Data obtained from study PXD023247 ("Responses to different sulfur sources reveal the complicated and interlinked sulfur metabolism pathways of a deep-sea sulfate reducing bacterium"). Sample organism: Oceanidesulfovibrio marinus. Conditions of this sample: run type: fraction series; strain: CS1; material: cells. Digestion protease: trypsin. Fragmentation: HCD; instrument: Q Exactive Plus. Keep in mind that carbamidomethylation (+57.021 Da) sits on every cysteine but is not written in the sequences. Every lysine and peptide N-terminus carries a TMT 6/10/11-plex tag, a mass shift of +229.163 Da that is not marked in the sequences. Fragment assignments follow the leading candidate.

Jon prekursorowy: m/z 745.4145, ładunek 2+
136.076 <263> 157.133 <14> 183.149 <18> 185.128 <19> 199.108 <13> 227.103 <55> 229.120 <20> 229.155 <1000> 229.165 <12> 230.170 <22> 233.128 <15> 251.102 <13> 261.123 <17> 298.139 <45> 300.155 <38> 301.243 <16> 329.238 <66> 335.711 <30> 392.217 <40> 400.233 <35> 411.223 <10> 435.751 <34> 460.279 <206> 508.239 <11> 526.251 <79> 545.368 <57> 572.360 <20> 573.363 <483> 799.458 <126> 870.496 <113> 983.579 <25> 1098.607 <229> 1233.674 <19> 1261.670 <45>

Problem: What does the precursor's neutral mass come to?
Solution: By the relation M = (m/z − 1.00728) × 2, M is 1488.814 Da.

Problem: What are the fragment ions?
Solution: 136.076 [imm(Y)]; 157.133 [AL-CO internal]; 185.128 [AL internal]; 199.108 [PE-CO internal]; 227.103 [PE internal]; 229.120 [LD internal]; 229.155 [y2]; 230.170 [whole tag]; 233.128 [YP-CO internal]; 261.123 [YP internal]; 298.139 [PEA internal]; 300.155 [ALD internal]; 301.243 [a1]; 329.238 [b1]; 392.217 [y3]; 411.223 [IPEA internal]; 460.279 [b2]; 526.251 [PEALD internal]; 545.368 [a3]; 573.363 [b3]; 799.458 [b5]; 870.496 [b6]; 983.579 [b7]; 1098.607 [b8]; 1233.674 [a9]; 1261.670 [b9]

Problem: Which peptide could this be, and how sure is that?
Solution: VMIPEALDYPL
Reliability: 99%

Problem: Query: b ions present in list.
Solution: b1, b2, b3, b5, b6, b7, b8 and b9.

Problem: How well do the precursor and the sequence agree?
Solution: Theoretical m/z = 745.4123, thus error = +2.9 ppm.